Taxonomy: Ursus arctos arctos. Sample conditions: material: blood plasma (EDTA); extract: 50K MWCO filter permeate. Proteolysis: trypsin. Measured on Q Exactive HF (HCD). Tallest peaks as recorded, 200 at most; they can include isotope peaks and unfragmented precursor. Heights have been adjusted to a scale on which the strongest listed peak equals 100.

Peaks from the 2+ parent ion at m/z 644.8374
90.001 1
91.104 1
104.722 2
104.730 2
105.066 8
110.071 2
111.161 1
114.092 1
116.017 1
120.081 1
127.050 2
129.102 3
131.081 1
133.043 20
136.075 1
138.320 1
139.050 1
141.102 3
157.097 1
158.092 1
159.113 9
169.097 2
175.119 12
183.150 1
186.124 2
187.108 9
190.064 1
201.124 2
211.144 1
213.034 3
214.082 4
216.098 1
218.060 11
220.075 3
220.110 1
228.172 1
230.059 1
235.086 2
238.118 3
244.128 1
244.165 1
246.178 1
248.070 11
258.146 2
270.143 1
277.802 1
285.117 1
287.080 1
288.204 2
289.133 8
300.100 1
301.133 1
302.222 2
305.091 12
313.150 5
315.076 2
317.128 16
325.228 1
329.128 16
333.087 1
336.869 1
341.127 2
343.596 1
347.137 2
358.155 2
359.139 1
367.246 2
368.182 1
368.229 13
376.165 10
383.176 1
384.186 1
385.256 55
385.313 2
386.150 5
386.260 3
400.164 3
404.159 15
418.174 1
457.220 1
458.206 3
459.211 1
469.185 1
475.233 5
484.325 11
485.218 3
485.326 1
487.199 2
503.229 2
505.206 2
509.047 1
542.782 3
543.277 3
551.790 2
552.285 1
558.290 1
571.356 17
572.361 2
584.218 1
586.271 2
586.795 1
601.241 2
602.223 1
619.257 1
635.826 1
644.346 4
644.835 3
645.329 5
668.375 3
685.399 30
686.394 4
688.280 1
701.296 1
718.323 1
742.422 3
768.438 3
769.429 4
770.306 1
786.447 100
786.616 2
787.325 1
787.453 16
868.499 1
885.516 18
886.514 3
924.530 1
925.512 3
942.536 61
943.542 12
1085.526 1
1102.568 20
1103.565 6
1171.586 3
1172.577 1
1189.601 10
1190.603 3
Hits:
#1 VSC[Carbamidomethyl]GVTNSVPIR | 0.99
Theoretical neutral mass: 1287.6605 Da
Precursor mass error: -0.2 ppm
Matched intensity: 82%
Cleavages seen: 11 of 11
Assignments:
y1 175.119
y2 288.204
y3 385.256
y4 484.325
y5 571.356
y6 685.399
y7 786.447
y8 885.516
y9 942.536
y10 1102.568
y10²⁺ 551.790
y11 1189.601
b2 187.108
b3 347.137
b4 404.159
b5 503.229
b7 718.323
y1-NH3 158.092
y3-H2O 367.246
y3-NH3 368.229
y6-NH3 668.375
y7-H2O 768.438
y9-H2O 924.530
y9-NH3 925.512
y10-H2O²⁺ 542.782
y10-NH3²⁺ 543.277
y11-H2O 1171.586
y11-NH3²⁺ 586.795
b2-H2O 169.097
b3-H2O 329.128
b4-H2O 386.150
b5-H2O 485.218
b6-H2O 586.271
b7-NH3 701.296
a2 159.113
a4 376.165
a5 475.233
p-H2O²⁺ 635.826
p²⁺ 644.835
internal GV-CO 129.102
internal GV 157.097
internal PI-CO 183.150
internal C[Carbamidomethyl]G-CO 190.064
internal VT 201.124
internal PI 211.144
internal TN 216.098
internal C[Carbamidomethyl]G 218.060
internal SC[Carbamidomethyl]-CO 220.075
internal SC[Carbamidomethyl]-H2O 230.059
internal SC[Carbamidomethyl] 248.070
internal GVT 258.146
internal SC[Carbamidomethyl]G-H2O 287.080
internal SC[Carbamidomethyl]G 305.091
internal C[Carbamidomethyl]GV 317.128
internal C[Carbamidomethyl]GVT 418.174
imm. C(cam) 133.043
y3 M+1 386.260
y4 M+1 485.326
y5 M+1 572.361
y7 M+1 787.453
y8 M+1 886.514
y9 M+1 943.542
y10 M+1 1103.565
y11 M+1 1190.603